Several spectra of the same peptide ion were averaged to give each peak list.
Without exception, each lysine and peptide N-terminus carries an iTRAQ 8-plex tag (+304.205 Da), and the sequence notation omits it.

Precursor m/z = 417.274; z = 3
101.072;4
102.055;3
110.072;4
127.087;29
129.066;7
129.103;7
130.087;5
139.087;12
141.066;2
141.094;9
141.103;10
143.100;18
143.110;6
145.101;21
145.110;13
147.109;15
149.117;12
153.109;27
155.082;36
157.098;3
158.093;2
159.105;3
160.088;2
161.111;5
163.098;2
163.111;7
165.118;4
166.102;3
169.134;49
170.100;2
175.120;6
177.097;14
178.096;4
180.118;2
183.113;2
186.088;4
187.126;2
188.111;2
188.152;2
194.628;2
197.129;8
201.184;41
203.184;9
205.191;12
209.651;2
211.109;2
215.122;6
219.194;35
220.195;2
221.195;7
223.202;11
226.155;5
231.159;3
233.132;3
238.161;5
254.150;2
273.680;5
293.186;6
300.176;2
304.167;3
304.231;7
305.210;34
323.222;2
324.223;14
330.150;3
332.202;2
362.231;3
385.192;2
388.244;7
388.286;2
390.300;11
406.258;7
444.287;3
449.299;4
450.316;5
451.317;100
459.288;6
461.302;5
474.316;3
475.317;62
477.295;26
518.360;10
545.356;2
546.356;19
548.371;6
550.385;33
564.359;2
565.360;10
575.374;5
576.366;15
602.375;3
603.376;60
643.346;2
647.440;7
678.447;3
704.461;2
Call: IGAGPVK
Estimated confidence: firm
Modifications: only the fixed ones
Formula: C43[13C]14H100N14[15N]2O14
Calculated mass: 1248.8015 Da
Intensity explained: 36%
From protein: Phosphoenolpyruvate synthase (ppsA, P23538)
Taxon: Escherichia coli
Stretches of unproven order: I1-G2
Fragment ions: int GAG 186.088, int GPV 254.150, cleaved tag 305.210, y3²⁺ 324.223, a1 390.300, y1 451.317, b2 475.317, a3 518.360, b3 546.356, y2 550.385, a4 575.374, b4 603.376, y3 647.440, y4 704.461

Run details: The sample originates from Escherichia coli. Precursor fragmentation: HCD.